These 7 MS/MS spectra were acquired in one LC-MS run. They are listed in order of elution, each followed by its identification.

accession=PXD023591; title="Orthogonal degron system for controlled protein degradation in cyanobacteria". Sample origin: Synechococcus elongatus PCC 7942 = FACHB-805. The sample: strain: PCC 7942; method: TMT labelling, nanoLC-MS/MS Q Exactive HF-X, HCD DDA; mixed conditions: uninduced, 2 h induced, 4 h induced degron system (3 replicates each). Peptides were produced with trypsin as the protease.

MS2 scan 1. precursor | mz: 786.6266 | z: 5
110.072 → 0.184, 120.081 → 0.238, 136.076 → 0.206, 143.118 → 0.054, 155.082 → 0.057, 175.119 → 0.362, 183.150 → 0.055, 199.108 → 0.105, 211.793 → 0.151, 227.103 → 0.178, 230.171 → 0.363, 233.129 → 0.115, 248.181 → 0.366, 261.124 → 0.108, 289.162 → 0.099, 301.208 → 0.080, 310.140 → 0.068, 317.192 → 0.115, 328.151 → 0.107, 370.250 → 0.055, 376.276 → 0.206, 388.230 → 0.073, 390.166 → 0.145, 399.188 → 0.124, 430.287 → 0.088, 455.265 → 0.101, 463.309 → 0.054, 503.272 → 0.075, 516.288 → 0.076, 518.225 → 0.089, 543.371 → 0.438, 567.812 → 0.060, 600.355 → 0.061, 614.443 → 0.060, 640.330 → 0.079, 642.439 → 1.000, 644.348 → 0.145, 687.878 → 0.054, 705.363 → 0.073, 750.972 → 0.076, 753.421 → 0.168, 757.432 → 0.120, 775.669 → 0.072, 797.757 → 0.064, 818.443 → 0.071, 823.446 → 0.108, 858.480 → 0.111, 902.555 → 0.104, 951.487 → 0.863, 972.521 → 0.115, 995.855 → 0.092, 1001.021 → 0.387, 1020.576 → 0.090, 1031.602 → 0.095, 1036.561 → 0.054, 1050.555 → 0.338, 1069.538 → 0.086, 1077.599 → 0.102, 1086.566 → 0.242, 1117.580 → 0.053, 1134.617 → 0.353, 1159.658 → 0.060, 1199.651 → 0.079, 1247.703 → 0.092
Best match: (tmt)-SATESIAESIRPESVDVVIAPETAIGGPGILHWAAR [high, 90%]
Chemical formula: C171[13C]4H283N46[15N]O55; Mass error: +1.8 ppm; Backbone bonds with an ion: 16 of 35
Fragment ions: b16++ 951.487 | b17++ 1001.021 | whole tag 230.171 | y1 175.119 | y11 1134.617 | b18++ 1050.555 | H immonium 110.072 | y6 753.421 | int. APET 399.188 | y3 317.192 | y16++ 823.446 | int. PET 328.151 | y10 1077.599 | y12 1247.703 | y9 1020.576 | y5 640.330 | y4 503.272 | b5 705.363 | b6 818.443 | int. PET-H2O 310.140 | y11++ 567.812 | b11++ 687.878
Another precursor seems to contribute: (tmt)-SLLVPYEQLNNTLQQVNR [z=3] - y2 289.162 | y3 388.230 | b2 430.287 | y4 516.288 | b3 543.371 | b4 642.439 | y5 644.348 | y6 757.432 | y7 858.480 | b6 902.555 | y8 972.521 | b7 1031.602 | y9 1086.566 | b8 1159.658 | y10 1199.651

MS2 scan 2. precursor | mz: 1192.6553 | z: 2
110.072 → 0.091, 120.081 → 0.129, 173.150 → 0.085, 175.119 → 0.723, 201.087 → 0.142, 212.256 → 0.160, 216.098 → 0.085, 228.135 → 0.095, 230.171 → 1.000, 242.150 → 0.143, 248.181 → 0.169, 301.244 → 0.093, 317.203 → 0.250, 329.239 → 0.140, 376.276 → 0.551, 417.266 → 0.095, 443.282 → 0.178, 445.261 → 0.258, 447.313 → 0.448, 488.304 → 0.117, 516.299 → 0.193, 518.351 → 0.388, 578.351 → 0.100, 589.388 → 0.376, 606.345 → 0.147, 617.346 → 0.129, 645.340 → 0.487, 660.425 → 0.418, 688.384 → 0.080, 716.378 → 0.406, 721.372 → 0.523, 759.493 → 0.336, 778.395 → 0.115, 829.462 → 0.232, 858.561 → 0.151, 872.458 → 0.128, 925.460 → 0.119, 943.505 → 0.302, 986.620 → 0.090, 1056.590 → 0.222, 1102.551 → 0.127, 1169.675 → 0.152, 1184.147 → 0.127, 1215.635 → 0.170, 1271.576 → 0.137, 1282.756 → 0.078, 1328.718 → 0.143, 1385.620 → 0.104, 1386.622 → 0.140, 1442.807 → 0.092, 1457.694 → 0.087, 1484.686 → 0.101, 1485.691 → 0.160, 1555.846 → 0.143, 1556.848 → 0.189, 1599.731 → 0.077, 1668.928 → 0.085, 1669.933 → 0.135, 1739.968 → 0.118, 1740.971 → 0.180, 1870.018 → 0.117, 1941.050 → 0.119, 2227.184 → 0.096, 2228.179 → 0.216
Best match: (tmt)-SQAEALNLLLTEINQQVDR [very high, 99%]
Chemical formula: C99[13C]4H175N28[15N]O35; Mass error: +2.1 ppm; Backbone bonds with an ion: 13 of 18
Fragment ions: whole tag 230.171 | y1 175.119 | b4 645.340 | b5 716.378 | b7 943.505 | b2 445.261 | b1 317.203 | b6 829.462 | b8 1056.590 | b3 516.299 | y13 M+1 1556.848 | b14 M+1 1740.971 | y10 1215.635 | b9 1169.675 | y13 1555.846 | y11 1328.718 | y14 M+1 1669.933 | a4 617.346 | y7 872.458 | y9 1102.551 | parent-NH3++ 1184.147 | b14 1739.968 | a3 488.304 | a2 417.266 | y14 1668.928 | a5 688.384 | b10 1282.756

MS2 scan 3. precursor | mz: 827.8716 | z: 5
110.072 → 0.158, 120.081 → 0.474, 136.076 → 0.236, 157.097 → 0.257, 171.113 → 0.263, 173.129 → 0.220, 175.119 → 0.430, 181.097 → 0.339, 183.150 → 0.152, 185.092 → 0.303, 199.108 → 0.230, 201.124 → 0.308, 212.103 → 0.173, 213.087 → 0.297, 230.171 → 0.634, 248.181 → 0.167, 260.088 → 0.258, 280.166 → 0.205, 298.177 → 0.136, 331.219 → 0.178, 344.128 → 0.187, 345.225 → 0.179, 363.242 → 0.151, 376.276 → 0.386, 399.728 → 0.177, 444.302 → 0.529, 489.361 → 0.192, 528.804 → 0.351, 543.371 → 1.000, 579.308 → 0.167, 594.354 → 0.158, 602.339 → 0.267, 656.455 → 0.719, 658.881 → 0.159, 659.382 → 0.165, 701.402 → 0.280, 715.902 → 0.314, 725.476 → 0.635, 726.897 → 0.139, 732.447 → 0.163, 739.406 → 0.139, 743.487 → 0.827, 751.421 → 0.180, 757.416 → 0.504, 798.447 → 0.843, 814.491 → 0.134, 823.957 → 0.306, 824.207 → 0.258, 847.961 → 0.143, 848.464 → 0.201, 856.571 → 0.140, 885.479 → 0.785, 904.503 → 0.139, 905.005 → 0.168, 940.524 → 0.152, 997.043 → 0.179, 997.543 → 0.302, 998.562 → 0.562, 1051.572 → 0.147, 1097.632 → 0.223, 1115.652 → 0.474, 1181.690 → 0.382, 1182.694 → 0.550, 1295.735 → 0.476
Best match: (tmt)-TLVLSLGSDPSPDMLLDK(tmt)DLVATPTVISPNLEAVR [high, 90%]
Chemical formula: C178[13C]8H314N42[15N]2O58S; Mass error: +7.6 ppm; Backbone bonds with an ion: 15 of 34
Fragment ions: b3 543.371 | y7 798.447 | b5 743.487 | y8 885.479 | b4 656.455 | b5-H2O 725.476 | whole tag 230.171 | y9 998.562 | b2 444.302 | y12 1295.735 | b9 1115.652 | y1 175.119 | y20-H2O++ 1181.690 | int. TP-H2O 181.097 | int. LS 201.124 | int. PS 185.092 | int. DP 213.087 | y6 701.402 | int. LG 171.113 | int. GSD 260.088 | int. PS-CO 157.097 | int. TP 199.108 | y10 1097.632 | int. LS-CO 173.129 | int. PTV-H2O 280.166 | int. PDM 344.128 | y3 345.225 | b1 331.219 | y7++ 399.728 | int. PN 212.103 | b6 856.571 | int. PTV 298.177

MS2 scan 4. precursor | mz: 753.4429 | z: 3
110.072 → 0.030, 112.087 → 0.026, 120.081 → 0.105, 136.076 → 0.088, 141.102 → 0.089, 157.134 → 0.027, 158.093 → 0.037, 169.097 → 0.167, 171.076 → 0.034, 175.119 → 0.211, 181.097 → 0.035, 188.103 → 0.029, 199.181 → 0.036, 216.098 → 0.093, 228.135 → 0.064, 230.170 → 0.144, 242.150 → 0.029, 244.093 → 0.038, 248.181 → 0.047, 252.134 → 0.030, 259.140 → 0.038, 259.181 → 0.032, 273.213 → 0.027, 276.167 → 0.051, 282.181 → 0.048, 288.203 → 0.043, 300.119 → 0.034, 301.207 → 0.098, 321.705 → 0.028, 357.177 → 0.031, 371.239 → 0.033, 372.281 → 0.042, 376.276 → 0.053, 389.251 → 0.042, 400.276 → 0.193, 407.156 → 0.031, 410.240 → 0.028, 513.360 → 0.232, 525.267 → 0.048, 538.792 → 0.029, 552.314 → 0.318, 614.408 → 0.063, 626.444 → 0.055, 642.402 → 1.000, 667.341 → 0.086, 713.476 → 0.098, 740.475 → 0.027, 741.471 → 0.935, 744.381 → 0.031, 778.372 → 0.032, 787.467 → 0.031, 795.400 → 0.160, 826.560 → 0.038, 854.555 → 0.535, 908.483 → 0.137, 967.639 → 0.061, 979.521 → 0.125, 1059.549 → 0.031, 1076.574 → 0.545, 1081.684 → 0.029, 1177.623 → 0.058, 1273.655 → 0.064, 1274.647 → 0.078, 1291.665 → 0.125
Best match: (tmt)-AVLEVLINTPAIQDYLTR [very high, 99%]
Chemical formula: C100[13C]4H173N24[15N]O30; Mass error: +8.1 ppm; Backbone bonds with an ion: 17 of 17
Fragment ions: b4 642.402 | b5 741.471 | y9 1076.574 | b6 854.555 | y4 552.314 | b3 513.360 | y1 175.119 | b2 400.276 | int. PA 169.097 | y6 795.400 | whole tag 230.170 | y7 908.483 | y11 1291.665 | y8 979.521 | b1 301.207 | a5 713.476 | int. NT 216.098 | int. PA-CO 141.102 | Y immonium 136.076 | y5 667.341 | y11-NH3 1274.647 | int. IN 228.135 | y11-H2O 1273.655 | a4 614.408 | b7 967.639 | y10 1177.623 | y2 276.167 | int. PAI 282.181 | int. PAIQD 525.267 | a2 372.281 | y3 389.251 | y2-NH3 259.140 | a6 826.560 | int. QD 244.093 | y1-NH3 158.093 | y3-H2O 371.239 | y6-NH3 778.372 | int. IQD 357.177 | int. QDY 407.156 | y9-NH3 1059.549 | y9++ 538.792 | int. IQ 242.150 | int. NT-CO 188.103 | b8 1081.684 | int. PAIQ 410.240 | a1 273.213 | R-NH3 immonium 112.087

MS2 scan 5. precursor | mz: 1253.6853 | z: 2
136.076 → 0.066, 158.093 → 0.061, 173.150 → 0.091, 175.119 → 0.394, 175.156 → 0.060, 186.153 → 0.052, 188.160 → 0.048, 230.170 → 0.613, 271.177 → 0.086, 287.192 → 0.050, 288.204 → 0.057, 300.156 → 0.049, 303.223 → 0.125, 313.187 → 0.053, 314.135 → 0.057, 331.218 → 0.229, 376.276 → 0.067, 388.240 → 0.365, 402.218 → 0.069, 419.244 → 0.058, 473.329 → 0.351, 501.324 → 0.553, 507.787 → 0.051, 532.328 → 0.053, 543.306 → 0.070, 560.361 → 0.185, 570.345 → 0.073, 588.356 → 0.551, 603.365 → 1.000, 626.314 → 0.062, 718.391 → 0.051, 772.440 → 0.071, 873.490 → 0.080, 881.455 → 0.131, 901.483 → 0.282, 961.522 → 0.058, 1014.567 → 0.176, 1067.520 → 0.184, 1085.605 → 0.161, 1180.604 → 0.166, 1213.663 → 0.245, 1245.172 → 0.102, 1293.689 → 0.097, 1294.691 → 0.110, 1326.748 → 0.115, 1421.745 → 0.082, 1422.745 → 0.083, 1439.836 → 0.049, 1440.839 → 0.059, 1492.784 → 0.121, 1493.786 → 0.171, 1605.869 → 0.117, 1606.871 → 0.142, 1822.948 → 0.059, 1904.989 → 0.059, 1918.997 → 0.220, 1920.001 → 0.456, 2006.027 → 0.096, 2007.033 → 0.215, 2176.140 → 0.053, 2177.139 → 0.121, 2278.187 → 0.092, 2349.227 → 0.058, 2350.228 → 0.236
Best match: (tmt)-TGLSPSELAQIIGEYDALMLR [high, 90%]
Chemical formula: C108[13C]4H185N26[15N]O35S; Mass error: +8.3 ppm; Backbone bonds with an ion: 18 of 20
Fragment ions: y5 603.365 | whole tag 230.170 | b3 501.324 | b4 588.356 | y17 M+1 1920.001 | y1 175.119 | b2 388.240 | a3 473.329 | b7 901.483 | b10 1213.663 | b1 331.218 | y17 1918.997 | y18 M+1 2007.033 | a4 560.361 | y9 1067.520 | b8 1014.567 | y13 M+1 1493.786 | y10 1180.604 | b9 1085.605 | y14 M+1 1606.871 | y7 881.455 | a1 303.223 | y20 M+1 2177.139 | y13 1492.784 | y14 1605.869 | b11 1326.748 | y11 M+1 1294.691 | parent-NH3++ 1245.172 | y11 1293.689 | y18 2006.027 | y2-NH3 271.177 | y12 M+1 1422.745 | y12 1421.745 | a7 873.490 | b4-H2O 570.345 | b6 772.440 | y3-NH3 402.218 | Y immonium 136.076 | int. PSELAQ 626.314 | y1-NH3 158.093 | b12 M+1 1440.839 | y3 419.244 | y2 288.204 | int. PSE 314.135 | int. LAQ 313.187 | y4 532.328 | y20 2176.140 | y6 718.391 | b12 1439.836 | int. IGE 300.156

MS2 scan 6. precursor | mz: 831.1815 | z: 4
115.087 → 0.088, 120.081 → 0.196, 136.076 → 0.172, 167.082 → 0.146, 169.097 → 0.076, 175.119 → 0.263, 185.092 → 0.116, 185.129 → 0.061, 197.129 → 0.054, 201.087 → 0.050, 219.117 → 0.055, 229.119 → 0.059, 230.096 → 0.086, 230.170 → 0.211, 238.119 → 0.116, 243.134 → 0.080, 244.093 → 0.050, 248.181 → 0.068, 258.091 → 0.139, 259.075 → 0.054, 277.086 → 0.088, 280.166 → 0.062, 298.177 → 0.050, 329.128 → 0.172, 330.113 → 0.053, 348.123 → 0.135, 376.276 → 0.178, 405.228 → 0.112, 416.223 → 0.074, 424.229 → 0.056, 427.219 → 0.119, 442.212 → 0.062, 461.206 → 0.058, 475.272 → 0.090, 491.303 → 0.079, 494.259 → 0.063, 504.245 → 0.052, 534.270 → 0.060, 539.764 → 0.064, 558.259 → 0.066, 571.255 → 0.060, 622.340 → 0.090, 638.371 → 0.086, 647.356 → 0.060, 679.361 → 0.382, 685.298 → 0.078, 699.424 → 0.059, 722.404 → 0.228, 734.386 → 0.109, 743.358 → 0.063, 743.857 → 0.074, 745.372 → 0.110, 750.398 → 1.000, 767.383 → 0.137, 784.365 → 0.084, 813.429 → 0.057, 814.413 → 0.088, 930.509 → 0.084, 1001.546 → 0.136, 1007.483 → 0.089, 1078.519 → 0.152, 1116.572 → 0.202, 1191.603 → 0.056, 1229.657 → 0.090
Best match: (tmt)-GTSFGAPC(cam)ALENVLAEM(ox)VIDAVPSIEMVR [high, 90%]
Chemical formula: C141[13C]4H238N35[15N]O46S3; Mass error: +9.4 ppm; Backbone bonds with an ion: 17 of 28
Fragment ions: b6 750.398 | b5 679.361 | y1 175.119 | a6 722.404 | whole tag 230.170 | y10 1116.572 | F immonium 120.081 | int. APC(cam) 329.128 | b9 1078.519 | int. PS-H2O 167.082 | int. PC(cam) 258.091 | y9 1001.546 | int. AEM(ox) 348.123 | int. PSIE 427.219 | int. PS 185.092 | y3 405.228 | y6 734.386 | b3 475.272 | y11 1229.657 | b4 622.340 | b8 1007.483 | int. EM(ox) 277.086 | y7-NH3 814.413 | int. PC(cam)-CO 230.096 | y8 930.509 | int. LE 243.134 | int. PC(cam)ALEN 685.298 | int. AP 169.097 | y7++ 416.223 | int. PSIEM 558.259 | int. PC(cam)AL 442.212 | int. PSI-H2O 280.166 | int. AL 185.129 | y4 534.270 | y5 647.356 | int. PC(cam)ALE 571.255 | int. ID 229.119 | int. LAEM(ox) 461.206 | y7-H2O 813.429 | b10 1191.603 | int. EM(ox)-H2O 259.075 | int. VP 197.129 | int. AEM(ox)-H2O 330.113 | int. AE 201.087 | int. EN 244.093 | int. PSI 298.177

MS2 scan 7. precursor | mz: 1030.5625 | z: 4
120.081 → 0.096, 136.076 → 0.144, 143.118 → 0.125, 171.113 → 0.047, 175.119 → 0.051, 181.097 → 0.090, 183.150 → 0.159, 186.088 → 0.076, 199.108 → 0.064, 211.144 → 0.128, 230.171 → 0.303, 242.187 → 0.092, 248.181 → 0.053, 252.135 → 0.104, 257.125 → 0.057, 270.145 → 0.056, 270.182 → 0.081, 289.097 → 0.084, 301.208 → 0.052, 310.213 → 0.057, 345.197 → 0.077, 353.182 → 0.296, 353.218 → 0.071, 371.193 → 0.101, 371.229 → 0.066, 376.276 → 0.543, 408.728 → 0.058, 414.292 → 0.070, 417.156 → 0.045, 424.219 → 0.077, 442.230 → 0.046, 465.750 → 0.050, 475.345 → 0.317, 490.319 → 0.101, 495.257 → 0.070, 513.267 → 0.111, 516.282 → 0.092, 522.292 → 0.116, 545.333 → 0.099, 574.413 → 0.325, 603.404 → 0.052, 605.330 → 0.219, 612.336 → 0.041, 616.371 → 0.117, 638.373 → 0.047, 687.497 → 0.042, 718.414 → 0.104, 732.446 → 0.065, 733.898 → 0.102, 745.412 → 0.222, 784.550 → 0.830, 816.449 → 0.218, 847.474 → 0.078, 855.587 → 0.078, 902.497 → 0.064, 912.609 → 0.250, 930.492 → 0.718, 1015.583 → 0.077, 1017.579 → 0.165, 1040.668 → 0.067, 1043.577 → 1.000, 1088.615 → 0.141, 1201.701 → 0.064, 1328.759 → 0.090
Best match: (tmt)-ALMAEANIPTATAAVFTNAAAALDYVC(cam)QQGAPIVVK(tmt) [high, 90%]
Chemical formula: C178[13C]8H302N44[15N]2O54S2; Mass error: +6.3 ppm; Backbone bonds with an ion: 17 of 35
Fragment ions: b8 1043.577 | y5 784.550 | b7 930.492 | y1 376.276 | y3 574.413 | y2 475.345 | whole tag 230.171 | y7 912.609 | b5 745.412 | b6 816.449 | int. IP-CO 183.150 | Y immonium 136.076 | int. IP 211.144 | int. AV-CO 143.118 | b4 616.371 | int. PTATAA 513.267 | int. PTA-H2O 252.135 | int. PTAT 371.193 | b3 545.333 | F immonium 120.081 | int. PT-H2O 181.097 | y10 1328.759 | int. C(cam)Q 289.097 | y6 855.587 | a8 1015.583 | int. AN 186.088 | b2 414.292 | y8 1040.668 | int. PT 199.108 | a7 902.497 | int. QQ 257.125 | int. PIV 310.213 | int. PTA 270.145 | b1 301.208 | int. AV 171.113 | int. PTATA 442.230 | int. C(cam)QQ 417.156 | y4 687.497